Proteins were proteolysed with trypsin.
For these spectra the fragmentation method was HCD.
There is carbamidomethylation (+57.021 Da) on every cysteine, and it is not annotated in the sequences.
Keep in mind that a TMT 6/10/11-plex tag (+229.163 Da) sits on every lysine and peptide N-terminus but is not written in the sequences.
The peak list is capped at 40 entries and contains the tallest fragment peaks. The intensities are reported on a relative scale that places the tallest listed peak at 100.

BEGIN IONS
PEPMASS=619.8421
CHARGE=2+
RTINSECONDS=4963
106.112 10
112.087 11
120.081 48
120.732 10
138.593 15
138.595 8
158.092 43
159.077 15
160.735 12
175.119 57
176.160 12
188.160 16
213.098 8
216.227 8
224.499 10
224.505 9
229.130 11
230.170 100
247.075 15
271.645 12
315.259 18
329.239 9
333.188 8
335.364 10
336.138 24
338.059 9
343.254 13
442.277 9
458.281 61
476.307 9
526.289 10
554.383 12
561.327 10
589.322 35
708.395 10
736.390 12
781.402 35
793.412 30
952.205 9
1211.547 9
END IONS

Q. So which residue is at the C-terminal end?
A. Arginine (R).

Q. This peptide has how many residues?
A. Its length is 9 residues.

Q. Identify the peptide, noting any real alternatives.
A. IDMFGISAR
Probability correct: 99%
Other contenders: none in contention

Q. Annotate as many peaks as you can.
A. 175.119 is y1 | 333.188 is y3 | 781.402 is y7 | 343.254 is b1 | 458.281 is b2 | 589.322 is b3 | 736.390 is b4 | 793.412 is b5 | 158.092 is y1-NH3 | 229.130 is y2-NH3 | 315.259 is a1 | 561.327 is a3 | 708.395 is a4 | 159.077 is int SA | 247.075 is int DM | 336.138 is int MFG | 112.087 is imm R-NH3 | 120.081 is imm F | 230.170 is cleaved tag

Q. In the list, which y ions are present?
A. y1, y3 and y7.

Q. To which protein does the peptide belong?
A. transketolase (Tkt, Q9VHN7), residues 606 to 614.

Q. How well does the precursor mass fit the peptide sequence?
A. With a calculated m/z of 619.8419, the error comes to +0.4 ppm.

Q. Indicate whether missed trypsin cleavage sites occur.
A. Zero.